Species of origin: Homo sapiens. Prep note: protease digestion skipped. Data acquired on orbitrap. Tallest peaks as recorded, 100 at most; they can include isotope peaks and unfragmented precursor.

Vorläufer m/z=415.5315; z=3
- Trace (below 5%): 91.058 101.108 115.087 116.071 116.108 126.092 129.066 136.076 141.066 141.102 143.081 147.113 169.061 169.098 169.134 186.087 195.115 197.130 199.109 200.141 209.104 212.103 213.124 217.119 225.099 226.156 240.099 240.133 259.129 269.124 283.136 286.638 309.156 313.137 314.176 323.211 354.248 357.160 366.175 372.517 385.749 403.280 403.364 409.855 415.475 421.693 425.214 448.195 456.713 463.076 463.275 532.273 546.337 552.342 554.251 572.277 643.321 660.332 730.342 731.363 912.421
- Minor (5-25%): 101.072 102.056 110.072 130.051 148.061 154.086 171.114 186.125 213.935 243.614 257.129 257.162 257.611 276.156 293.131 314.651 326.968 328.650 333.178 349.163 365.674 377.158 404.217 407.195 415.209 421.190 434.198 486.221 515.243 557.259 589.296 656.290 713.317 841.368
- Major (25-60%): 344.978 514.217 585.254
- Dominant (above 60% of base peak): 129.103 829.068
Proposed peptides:
#1 [Gln->pyro-Glu]-QGAHHAAGQAGKE, probability 0.99
Molecular formula: C51H77N19O18 | Backbone bonds with an ion: 11 of 12 | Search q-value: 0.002 | From protein: Suprabasin (SBSN, Q6UWP8) | Position in protein: 514-526 | Taxon: Homo sapiens | Observed mass: 1243.573 Da | Residues whose order the peaks leave open: Q1-G2
Assignments: 148.061 -> y1 | 276.156 -> y2 | 333.178 -> y3 | 404.217 -> y4 | 532.273 -> y5 | 589.296 -> y6 | 660.332 -> y7 | 731.363 -> y8 | 169.061 -> b2 | 240.099 -> b3 | 377.158 -> b4 | 514.217 -> b5 | 257.611 -> b5(2+) | 585.254 -> b6 | 293.131 -> b6(2+) | 656.290 -> b7 | 328.650 -> b7(2+) | 713.317 -> b8 | 357.160 -> b8(2+) | 841.368 -> b9 | 421.190 -> b9(2+) | 456.713 -> b10(2+) | 130.051 -> y1-18 | 259.129 -> y2-17 | 515.243 -> y5-17 | 286.638 -> y6-17(2+) | 448.195 -> b10-17(2+) | 141.066 -> a2 | 212.103 -> a3 | 349.163 -> a4 | 486.221 -> a5 | 557.259 -> a6 | 409.855 -> precursor-17(3+) | 115.087 -> int. AA-28 | 129.066 -> int. GA | 143.081 -> int. AA | 186.087 -> int. GQ | 186.125 -> int. GK | 209.104 -> int. AH | 257.162 -> int. AGK | 101.072 -> Imm-Q | 101.108 -> Imm-K | 102.056 -> Imm-E | 110.072 -> Imm-H | 421.693 -> b9(2+) M+1